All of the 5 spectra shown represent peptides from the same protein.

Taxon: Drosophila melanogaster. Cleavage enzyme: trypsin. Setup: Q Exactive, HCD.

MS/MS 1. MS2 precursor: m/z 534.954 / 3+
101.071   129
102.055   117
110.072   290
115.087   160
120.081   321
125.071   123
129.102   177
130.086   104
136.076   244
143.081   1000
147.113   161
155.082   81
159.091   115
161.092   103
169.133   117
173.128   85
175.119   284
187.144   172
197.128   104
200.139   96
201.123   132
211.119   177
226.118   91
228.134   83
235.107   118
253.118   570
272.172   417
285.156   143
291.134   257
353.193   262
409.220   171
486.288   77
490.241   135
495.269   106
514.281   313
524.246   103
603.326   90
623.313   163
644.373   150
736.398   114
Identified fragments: 175.12 = y1, 409.22 = y3, 524.25 = y4, 623.31 = y5, 736.40 = y6, 514.28 = b4, 486.29 = a4, 101.07 = Q immonium, 136.08 = Y immonium
Shortlist:
- M[+15.9949]RPLPQQLVDYAR | 0.99

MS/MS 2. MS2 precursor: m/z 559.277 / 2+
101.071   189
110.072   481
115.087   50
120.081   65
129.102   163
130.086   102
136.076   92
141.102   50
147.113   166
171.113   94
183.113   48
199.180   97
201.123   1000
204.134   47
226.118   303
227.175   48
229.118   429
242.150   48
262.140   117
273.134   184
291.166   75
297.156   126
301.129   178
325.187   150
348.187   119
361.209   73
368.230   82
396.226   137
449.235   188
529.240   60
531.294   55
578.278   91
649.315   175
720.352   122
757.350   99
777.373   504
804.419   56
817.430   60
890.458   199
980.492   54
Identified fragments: 147.11 = y1, 262.14 = y2, 361.21 = y3, 817.43 = y7, 980.49 = y8, 301.13 = b2, 529.24 = b4, 757.35 = b6, 129.10 = y1-H2O, 130.09 = y1-NH3, 273.13 = a2, 110.07 = H immonium, 136.08 = Y immonium
Shortlist:
- HYLDLDVDK | 0.99

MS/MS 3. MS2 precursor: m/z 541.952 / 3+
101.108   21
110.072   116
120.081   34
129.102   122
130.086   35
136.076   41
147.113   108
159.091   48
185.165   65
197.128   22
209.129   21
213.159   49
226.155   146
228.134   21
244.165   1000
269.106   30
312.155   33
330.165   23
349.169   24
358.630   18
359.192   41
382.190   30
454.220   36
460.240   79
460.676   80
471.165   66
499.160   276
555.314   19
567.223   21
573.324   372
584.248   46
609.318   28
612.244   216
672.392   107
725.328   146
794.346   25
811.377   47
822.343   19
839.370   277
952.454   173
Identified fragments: 147.11 = y1, 244.17 = y2, 359.19 = y3, 460.24 = y4, 573.32 = y5, 672.39 = y6, 499.16 = b4, 612.24 = b5, 725.33 = b6, 839.37 = b7, 952.45 = b8, 129.10 = y1-H2O, 130.09 = y1-NH3, 226.16 = y2-H2O, 555.31 = y5-H2O, 822.34 = b7-NH3, 471.17 = a4, 584.25 = a5, 811.38 = a7, 185.17 = LV-CO internal, 213.16 = LV internal, 228.13 = LN internal, 269.11 = MH internal, 312.16 = LTD-H2O internal, 330.17 = LTD internal, 382.19 = MHI internal, 101.11 = K immonium, 110.07 = H immonium
Shortlist:
- DDMHILNLVLTDPK | 0.99

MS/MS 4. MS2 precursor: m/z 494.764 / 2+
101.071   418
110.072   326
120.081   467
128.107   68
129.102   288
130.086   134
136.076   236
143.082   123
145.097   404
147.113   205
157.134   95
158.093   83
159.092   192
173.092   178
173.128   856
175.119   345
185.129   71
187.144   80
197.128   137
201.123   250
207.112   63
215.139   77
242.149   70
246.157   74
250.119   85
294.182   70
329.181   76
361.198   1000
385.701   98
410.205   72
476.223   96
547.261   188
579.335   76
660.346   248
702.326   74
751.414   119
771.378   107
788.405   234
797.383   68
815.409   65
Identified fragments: 175.12 = y1, 361.20 = y2, 476.22 = y3, 547.26 = y4, 660.35 = y5, 788.41 = y6, 201.12 = b2, 329.18 = b3, 158.09 = y1-NH3, 771.38 = y6-NH3, 385.70 = y6-H2O++, 797.38 = b7-NH3, 173.13 = a2, 157.13 = LA-CO internal, 185.13 = LA internal, 242.15 = LQ internal, 101.07 = Q immonium, 159.09 = W immonium
Shortlist:
- SLQLADWR | 0.99

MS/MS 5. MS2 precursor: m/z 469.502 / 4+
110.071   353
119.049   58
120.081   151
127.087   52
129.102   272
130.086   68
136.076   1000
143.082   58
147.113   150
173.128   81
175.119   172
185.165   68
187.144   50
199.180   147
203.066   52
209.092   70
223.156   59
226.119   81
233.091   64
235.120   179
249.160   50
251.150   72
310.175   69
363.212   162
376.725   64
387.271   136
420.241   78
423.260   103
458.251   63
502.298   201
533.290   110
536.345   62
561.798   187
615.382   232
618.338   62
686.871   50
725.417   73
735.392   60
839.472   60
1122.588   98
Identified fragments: 175.12 = y1, 387.27 = y3, 502.30 = y4, 615.38 = y5, 376.73 = y6++, 839.47 = y7, 420.24 = y7++, 533.29 = y9++, 1122.59 = y10, 561.80 = y10++, 618.34 = y11++, 686.87 = y12++, 458.25 = y12+++, 735.39 = y13++, 223.16 = HI-CO internal, 235.12 = PH internal, 251.15 = HI internal, 363.21 = KPH internal, 110.07 = H immonium, 136.08 = Y immonium
Shortlist:
- YNKPHIGPESHLDLVR | 0.99

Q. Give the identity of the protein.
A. Exosome complex component 10 homolog (Rrp6, Q9VFF3).

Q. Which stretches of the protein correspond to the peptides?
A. DDMHILNLVLTDPK (330-343), HYLDLDVDK (392-400), SLQLADWR (401-408), MRPLPQQLVDYAR (409-421), YNKPHIGPESHLDLVR (463-478).

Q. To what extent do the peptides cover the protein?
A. Of 900 residues, they cover 60 (7%).